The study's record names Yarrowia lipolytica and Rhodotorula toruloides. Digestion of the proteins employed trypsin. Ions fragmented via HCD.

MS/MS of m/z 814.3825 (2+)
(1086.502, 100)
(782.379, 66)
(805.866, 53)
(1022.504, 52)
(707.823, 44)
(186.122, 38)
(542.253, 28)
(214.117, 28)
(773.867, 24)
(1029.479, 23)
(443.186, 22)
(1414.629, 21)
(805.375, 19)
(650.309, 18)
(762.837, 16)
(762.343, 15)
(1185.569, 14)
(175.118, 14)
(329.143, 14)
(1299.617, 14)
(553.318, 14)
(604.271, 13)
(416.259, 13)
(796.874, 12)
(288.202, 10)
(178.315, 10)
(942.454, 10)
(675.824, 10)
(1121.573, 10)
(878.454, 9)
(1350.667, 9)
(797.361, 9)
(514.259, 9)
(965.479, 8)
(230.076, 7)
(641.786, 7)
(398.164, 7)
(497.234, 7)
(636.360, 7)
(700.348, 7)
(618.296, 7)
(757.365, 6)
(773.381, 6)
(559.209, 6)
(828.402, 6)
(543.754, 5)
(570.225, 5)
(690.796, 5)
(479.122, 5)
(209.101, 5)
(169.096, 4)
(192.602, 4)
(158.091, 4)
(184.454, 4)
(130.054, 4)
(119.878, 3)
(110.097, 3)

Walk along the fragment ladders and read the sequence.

Taking the precursor at m/z 814.3825 with its charge of 2+, we get a neutral mass of 1626.750 Da.

y series | from C-terminus | start H2O + H+ (19.018):
y1 175.118: +156.100 = R
y2 288.202: +113.084 = L/I
y3 416.259: +128.057 = Q
y4 553.318: +137.059 = H
y5 700.348: +147.030 = M(+15.99)
y6 828.402: +128.054 = Q
y7 942.454: +114.052 = N
y8 1029.479: +87.025 = S
y9 1086.502: +57.023 = G
y10 1185.569: +99.067 = V
y11 1299.617: +114.048 = N
y12 1414.629: +115.012 = D
From the last y ion to the whole peptide (MH+): 213.13 = possibly G + R, or N + V

For the b series, read from the N-terminus and start from a proton (1.007):
b2 214.117: +213.110 = possibly G + R, or N + V
b3 329.143: +115.026 = D
b4 443.186: +114.043 = N
b5 542.253: +99.067 = V

That gives {213.110}DNVGSNQM[+15.9949]HQLR; these steps do not settle the rest. Any L could be I.

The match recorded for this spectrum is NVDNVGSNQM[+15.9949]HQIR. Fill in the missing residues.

213.110: NV, 213.111 by calculation
Peptide mass: 1626.753 Da (calculated).

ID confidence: very strong
Ion assignments:
- y1-NH3, 158.091
- y1, 175.118
- a2, 186.122
- b2, 214.117
- internal DN, 230.076
- y2, 288.202
- b3, 329.143
- y3, 416.259
- b4, 443.186
- a5, 514.259
- b5, 542.253
- y9^2, 543.754
- y4, 553.318
- y11^2, 650.309
- y12-CH4SO^2, 675.824
- y5, 700.348
- y12^2, 707.823
- y13^2, 757.365
- precursor-CH4SO^2, 782.379
- precursor-H2O^2, 805.375
- precursor-NH3^2, 805.866
- y6, 828.402
- y7-CH4SO, 878.454
- y7, 942.454
- y8-CH4SO, 965.479
- y9-CH4SO, 1022.504
- y8, 1029.479
- y9, 1086.502
- y10-CH4SO, 1121.573
- y10, 1185.569
- y11, 1299.617
- y12, 1414.629